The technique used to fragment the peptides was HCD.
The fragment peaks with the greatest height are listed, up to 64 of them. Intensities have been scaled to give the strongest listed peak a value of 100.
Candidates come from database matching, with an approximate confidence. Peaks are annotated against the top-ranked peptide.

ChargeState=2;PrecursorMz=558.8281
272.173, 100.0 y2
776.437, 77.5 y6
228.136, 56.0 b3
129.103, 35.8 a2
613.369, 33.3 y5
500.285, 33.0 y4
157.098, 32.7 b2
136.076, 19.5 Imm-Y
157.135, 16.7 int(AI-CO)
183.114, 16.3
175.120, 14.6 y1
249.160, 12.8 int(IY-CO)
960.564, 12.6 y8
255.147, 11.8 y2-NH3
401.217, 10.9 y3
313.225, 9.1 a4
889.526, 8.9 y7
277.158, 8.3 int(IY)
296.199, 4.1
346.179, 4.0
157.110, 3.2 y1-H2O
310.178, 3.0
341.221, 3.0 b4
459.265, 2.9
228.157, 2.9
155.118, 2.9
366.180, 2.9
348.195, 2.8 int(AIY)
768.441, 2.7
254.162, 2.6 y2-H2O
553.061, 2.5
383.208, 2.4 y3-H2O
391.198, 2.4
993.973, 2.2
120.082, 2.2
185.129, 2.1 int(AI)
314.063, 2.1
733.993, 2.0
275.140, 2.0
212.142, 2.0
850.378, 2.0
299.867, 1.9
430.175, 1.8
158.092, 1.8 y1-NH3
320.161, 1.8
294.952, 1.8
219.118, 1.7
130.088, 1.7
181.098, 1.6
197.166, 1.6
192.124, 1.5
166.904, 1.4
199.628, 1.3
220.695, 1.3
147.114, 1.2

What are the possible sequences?
GVAIYLVEPR (confidence 99%)

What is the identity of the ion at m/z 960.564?
m/z 960.564, ion y8, the last 8 residues (AIYLVEPR), charge 1+.